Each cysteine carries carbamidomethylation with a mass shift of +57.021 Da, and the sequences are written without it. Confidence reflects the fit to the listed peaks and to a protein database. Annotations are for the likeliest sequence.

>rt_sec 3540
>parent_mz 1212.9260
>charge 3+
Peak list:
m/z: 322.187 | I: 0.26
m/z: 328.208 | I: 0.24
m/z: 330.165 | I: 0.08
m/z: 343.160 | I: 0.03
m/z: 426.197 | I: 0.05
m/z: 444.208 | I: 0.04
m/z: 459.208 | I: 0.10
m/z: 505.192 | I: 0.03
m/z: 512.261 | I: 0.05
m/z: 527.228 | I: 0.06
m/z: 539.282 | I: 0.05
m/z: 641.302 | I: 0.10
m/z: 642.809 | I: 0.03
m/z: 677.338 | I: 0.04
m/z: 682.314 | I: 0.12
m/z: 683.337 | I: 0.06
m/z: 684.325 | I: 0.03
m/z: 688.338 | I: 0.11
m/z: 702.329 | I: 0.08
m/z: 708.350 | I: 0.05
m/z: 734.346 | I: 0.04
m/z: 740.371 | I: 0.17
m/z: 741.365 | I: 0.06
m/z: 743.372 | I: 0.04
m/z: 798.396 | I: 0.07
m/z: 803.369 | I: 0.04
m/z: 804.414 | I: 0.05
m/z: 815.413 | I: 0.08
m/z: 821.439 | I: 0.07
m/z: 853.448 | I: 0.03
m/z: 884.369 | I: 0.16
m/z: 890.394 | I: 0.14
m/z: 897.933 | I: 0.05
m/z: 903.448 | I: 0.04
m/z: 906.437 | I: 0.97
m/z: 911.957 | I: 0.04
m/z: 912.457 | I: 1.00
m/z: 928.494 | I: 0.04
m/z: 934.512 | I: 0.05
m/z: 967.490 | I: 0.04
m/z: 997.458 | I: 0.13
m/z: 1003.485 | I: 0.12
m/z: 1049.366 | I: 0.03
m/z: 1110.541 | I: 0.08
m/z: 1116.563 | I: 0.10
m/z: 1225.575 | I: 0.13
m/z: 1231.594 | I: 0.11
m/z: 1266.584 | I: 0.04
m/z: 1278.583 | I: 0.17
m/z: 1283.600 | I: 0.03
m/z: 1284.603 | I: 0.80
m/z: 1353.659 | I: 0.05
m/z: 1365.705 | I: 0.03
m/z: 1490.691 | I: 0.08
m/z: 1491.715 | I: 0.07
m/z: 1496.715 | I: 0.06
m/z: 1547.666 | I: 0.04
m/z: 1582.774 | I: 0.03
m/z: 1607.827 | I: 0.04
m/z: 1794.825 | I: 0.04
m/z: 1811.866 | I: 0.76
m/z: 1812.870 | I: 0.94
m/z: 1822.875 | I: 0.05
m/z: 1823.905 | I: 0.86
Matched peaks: 322.187 y2 +FR, 682.314 y6, 884.369 y8 +SD, 997.458 y9 +I, 1110.541 y10 +I, 1225.575 y11 +D, 1353.659 y12 +K, 677.338 y12++, 798.396 y14++ +LE, 1811.866 y16 +TD, 906.437 y16++, 1794.825 y16-NH3, 897.933 y16-NH3++, 330.165 int TDL, 459.208 int TDLE, 1812.870 y16 iso1
ID: ELQEIN(+0.98)RVYKEMYKTDLEKDIISDTSGDFR (possible) or ELQ(+0.98)EINRVYKEMYKTDLEKDIISDTSGDFR (unlikely) or ELQEINRVYKEMYKTDLEKDIISDTSGDFR isolated at M+1 (unlikely)

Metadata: organism=Homo sapiens. Sample details: strain: HCA2-hTert; material: primary fibroblasts; genotype: ATG7 knockout; treatment: heavy SILAC labeling (13C6 Arg, 13C6 Lys); time: 2 days of labeling; medium: SILAC MEM with 15% dialyzed FBS; setting: confluent quiescent culture. MS/MS fragmentation: HCD.